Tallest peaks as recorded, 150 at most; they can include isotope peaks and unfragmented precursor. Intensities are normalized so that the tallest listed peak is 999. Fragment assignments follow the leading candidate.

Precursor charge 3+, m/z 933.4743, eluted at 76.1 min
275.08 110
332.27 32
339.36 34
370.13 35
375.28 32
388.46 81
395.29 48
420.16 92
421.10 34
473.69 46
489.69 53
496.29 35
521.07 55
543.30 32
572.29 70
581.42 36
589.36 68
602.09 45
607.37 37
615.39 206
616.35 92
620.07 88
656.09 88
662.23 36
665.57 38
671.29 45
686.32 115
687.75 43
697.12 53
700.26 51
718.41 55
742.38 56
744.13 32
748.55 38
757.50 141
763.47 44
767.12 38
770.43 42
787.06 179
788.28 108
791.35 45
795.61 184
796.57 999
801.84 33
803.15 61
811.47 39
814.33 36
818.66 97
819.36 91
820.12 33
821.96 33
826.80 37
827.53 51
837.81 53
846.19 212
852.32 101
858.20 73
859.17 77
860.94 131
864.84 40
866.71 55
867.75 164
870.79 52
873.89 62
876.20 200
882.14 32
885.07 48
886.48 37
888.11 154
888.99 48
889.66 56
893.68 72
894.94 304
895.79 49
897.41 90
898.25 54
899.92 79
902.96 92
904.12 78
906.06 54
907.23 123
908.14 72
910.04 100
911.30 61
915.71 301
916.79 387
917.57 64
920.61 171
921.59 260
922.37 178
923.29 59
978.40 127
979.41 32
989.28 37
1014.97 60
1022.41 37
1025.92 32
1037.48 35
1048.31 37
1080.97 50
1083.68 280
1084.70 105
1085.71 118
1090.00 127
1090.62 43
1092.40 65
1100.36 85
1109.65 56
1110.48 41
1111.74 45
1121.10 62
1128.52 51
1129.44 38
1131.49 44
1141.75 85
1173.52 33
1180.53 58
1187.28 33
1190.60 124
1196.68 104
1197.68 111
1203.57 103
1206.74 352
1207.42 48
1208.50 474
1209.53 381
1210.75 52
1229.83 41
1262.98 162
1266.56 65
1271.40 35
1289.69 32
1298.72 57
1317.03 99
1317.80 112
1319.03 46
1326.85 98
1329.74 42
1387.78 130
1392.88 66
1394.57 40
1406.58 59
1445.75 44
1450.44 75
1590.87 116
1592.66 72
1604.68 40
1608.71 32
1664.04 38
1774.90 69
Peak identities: 1208.50 b12+ | 1209.53 b12+ isotope | 1083.68 y10+ | 615.39 y6+ | 787.06 y15-H2O++ | 920.61 y9+ | 1262.98 b24++ | 757.50 y8+ | 1090.00 y21++ | 978.40 b10+ | 1190.60 b12-H2O+ or y23++ | 1590.87 y15+ | 686.32 y7+ | 1317.80 b26-H2O++ | 275.08 y3+ | 1084.70 y10+ isotope | 1196.68 y11+ | 1326.85 b26++ | 420.16 b4+ | 616.35 y6+ isotope | 1392.88 y13+ | 1406.58 b14+ | 697.12 y13++ | 989.28 y19++ | 421.10 b4+ isotope | 979.41 b10+ isotope
Sequence: DSGC[Carbamidomethyl]TVSDVGMVPTPVLYYAANILAGK, confident, 99%
Monoisotopic mass: 2797.3667 Da | Precursor error: +12.3 ppm | Precursor neutral mass: 2797.401 Da

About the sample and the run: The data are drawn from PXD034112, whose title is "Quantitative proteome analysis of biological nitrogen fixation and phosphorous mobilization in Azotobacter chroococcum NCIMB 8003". Experimental condition: organism: Azotobacter chroococcum; strain: NCIMB 8003; material: cells. Digestion of the proteins employed trypsin. Spectra were acquired by CID fragmentation; the instrument was Orbitrap Fusion. The fragment scans are low resolution (about ±0.5 m/z).